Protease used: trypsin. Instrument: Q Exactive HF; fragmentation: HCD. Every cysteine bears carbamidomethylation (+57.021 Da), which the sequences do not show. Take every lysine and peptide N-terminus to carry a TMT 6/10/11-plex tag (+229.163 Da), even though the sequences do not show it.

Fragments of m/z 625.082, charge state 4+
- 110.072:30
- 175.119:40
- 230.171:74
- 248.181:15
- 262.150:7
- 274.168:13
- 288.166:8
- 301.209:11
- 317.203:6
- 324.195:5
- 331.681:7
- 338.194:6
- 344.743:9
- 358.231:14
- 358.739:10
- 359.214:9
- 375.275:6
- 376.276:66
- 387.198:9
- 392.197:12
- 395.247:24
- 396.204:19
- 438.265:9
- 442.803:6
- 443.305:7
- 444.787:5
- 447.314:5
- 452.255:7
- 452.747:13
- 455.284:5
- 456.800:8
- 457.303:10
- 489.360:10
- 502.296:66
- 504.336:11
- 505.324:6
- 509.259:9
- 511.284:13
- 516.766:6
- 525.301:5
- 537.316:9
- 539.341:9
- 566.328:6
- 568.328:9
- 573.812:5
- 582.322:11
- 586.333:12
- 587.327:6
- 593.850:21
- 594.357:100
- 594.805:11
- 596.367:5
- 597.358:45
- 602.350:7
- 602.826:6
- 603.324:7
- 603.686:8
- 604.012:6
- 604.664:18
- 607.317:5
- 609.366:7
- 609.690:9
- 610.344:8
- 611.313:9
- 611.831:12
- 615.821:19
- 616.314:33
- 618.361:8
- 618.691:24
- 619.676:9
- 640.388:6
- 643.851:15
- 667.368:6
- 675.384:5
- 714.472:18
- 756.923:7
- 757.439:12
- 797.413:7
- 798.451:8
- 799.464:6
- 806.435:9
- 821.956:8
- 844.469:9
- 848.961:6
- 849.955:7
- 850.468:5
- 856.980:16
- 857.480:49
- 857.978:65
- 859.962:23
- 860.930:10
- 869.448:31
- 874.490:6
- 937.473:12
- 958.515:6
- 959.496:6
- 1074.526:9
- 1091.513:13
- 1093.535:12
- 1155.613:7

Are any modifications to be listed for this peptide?
None.

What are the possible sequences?
#1 HAHSEILEEPHNCPLQK: 0.99

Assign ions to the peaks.
110.072 Imm-H
230.171 intact tag
288.166 b3(2+)
331.681 b4(2+)
376.276 y1
387.198 b5-H2O(2+)
396.204 b5(2+)
438.265 b2
452.747 b6(2+)
504.336 y2
573.812 b8(2+)
603.324 y8-NH3(2+)
611.831 y8(2+)
714.472 y4
797.413 y11(2+)
857.480 y5-NH3
874.490 y5

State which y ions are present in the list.
y1, y2, y4, y5, y8 and y11.

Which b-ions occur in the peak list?
b2, b3, b4, b5, b6 and b8.

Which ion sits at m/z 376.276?
For m/z 376.276, the assignment is y1: the last residue (K), charge 1+.